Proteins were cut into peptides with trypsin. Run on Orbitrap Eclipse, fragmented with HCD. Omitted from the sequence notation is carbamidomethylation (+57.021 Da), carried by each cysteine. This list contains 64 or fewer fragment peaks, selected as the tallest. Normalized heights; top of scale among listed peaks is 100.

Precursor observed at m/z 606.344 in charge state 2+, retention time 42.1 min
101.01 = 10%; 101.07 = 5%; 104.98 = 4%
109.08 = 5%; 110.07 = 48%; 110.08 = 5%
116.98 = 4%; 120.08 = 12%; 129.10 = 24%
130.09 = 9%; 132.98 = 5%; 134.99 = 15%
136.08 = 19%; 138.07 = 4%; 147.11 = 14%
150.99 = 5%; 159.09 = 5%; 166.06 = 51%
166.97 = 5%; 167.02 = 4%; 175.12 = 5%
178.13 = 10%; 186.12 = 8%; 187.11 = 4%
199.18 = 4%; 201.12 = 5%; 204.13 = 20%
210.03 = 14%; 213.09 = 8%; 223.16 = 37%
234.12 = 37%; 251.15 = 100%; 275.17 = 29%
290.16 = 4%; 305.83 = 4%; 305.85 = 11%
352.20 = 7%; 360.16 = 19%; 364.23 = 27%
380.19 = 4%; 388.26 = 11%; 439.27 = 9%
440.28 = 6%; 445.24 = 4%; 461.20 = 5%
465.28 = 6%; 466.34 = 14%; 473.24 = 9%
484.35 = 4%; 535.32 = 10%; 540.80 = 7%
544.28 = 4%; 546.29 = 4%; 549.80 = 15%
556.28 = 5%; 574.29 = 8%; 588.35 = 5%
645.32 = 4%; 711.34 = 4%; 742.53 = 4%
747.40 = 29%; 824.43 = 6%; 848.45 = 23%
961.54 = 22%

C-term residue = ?
Lysine, written K.

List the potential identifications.
IHLTPDFIAGK 99%

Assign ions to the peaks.
mz,ion
110.07,imm(H)
120.08,imm(F)
129.10,y1-H2O
130.09,y1-NH3
147.11,y1
186.12,y2-H2O
187.11,y2-NH3
204.13,y2
213.09,int. PD
223.16,a2
251.15,b2
275.17,y3
352.20,int. HLT
360.16,int. PDF
364.23,b3
388.26,y4
461.20,int. TPDF
465.28,b4
473.24,int. PDFI
535.32,y5
540.80,y10-H2O++
544.28,int. PDFIA
549.80,y10++
747.40,y7
824.43,b7
848.45,y8
961.54,y9